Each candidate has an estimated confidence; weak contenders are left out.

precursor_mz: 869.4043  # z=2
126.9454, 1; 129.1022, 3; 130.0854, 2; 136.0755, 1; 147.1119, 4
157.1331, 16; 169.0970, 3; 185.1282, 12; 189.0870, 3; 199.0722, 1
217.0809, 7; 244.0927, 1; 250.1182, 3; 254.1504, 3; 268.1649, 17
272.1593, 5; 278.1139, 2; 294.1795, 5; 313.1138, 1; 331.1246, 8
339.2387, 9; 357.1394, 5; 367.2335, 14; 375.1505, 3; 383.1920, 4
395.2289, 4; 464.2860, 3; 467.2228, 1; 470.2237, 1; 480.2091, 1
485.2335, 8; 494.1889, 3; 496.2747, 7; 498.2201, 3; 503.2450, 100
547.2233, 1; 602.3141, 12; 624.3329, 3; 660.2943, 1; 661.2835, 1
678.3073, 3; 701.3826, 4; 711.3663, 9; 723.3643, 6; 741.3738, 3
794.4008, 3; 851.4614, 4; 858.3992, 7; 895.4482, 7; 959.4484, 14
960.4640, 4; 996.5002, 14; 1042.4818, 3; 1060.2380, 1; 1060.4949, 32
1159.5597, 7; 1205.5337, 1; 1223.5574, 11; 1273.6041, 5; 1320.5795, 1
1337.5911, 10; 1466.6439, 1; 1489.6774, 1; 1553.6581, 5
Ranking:
1. ALSENYTTM[Oxidation]SQTTFK - confident
Error: +0.8 ppm | Bonds covered: 13 of 14 | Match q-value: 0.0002
Matched peaks: 147.11 (y1), 294.18 (y2), 395.23 (y3), 496.27 (y4), 624.33 (y5), 711.37 (y6), 858.40 (y7), 959.45 (y8), 1060.49 (y9), 1223.56 (y10), 1337.59 (y11), 1466.64 (y12), 185.13 (b2), 272.16 (b3), 678.31 (b6), 129.10 (y1-H2O), 130.09 (y1-NH3), 794.40 (y7-CH4SO), 895.45 (y8-CH4SO), 996.50 (y9-CH4SO), 1042.48 (y9-H2O), 1159.56 (y10-CH4SO), 1273.60 (y11-CH4SO), 1320.58 (y11-NH3), 1489.68 (y13-CH4SO), 254.15 (b3-H2O), 383.19 (b4-H2O), 498.22 (b5-NH3), 660.29 (b6-H2O), 661.28 (b6-NH3), 157.13 (a2), 313.11 (internal SEN-H2O), 331.12 (internal SEN), 480.21 (internal NYTT), 494.19 (internal SENY), 136.08 (imm(Y))

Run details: Cleavage enzyme: trypsin. The method of fragmentation was HCD.